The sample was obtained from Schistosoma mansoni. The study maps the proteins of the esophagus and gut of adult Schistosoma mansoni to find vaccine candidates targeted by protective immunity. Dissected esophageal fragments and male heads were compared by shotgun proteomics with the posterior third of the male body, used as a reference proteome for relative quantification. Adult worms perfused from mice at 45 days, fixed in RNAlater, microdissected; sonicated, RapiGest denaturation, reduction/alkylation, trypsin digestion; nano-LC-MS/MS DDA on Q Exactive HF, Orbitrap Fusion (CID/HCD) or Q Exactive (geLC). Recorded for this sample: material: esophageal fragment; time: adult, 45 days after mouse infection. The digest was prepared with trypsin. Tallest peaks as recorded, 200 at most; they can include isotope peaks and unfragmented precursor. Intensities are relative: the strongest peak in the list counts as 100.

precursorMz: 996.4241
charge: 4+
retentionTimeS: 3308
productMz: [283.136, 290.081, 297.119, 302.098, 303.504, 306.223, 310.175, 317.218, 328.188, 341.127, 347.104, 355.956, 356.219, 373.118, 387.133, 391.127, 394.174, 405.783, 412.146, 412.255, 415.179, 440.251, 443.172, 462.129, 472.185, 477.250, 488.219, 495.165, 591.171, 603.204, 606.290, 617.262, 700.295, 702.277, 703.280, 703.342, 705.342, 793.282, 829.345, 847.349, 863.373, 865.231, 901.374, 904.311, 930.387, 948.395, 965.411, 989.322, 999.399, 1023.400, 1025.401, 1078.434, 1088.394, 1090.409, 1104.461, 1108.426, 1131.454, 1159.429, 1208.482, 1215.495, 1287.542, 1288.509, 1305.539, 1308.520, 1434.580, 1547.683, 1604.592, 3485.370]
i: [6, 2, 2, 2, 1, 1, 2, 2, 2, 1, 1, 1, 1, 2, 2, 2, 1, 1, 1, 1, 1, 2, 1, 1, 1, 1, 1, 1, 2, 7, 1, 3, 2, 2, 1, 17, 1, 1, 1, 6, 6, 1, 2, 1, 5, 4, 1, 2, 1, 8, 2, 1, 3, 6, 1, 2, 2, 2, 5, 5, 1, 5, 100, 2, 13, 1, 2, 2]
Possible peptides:
* EVVC(cam)ETETC(cam)PTLQC(cam)GEDEGQLLEPGQC(cam)C(cam)PEC(cam)VAK (prob. 0.90)
Molecular formula: C159H256N44O63S6 | Mass error: +4.2 ppm | Cleavages seen: 16 of 33 | Neutral mass: 3981.667 Da | Order not shown by the fragments: E1-V3, T6-E7, P10-Q13, C14-L22, G25-Q26, V32-K34
What each peak is: 1305.539 y11; 703.342 y6; 1434.580 y12; 1023.400 y8; 603.204 int(PGQC(cam)C(cam)); 863.373 y7; 1090.409 b9-H2O; 847.349 b7; 930.387 b8-H2O; 1208.482 y10; 1288.509 b11-H2O; 948.395 b8; 617.262 b5; 1108.426 b9; 290.081 int(C(cam)E); 328.188 b3; 700.295 b6-H2O; 373.118 int(C(cam)ET-H2O); 302.098 int(GED); 391.127 int(C(cam)ET); 387.133 int(C(cam)PE); 310.175 b3-H2O; 317.218 y3; 440.251 int(PTLQ); 1547.683 b13; 1287.542 y11-H2O; 462.129 int(C(cam)GED); 488.219 b4; 829.345 b7-H2O; 347.104 int(C(cam)GE); 356.219 int(LLE); 477.250 y4; 443.172 int(PGQC(cam)); 606.290 y5; 412.255 int(GQLL)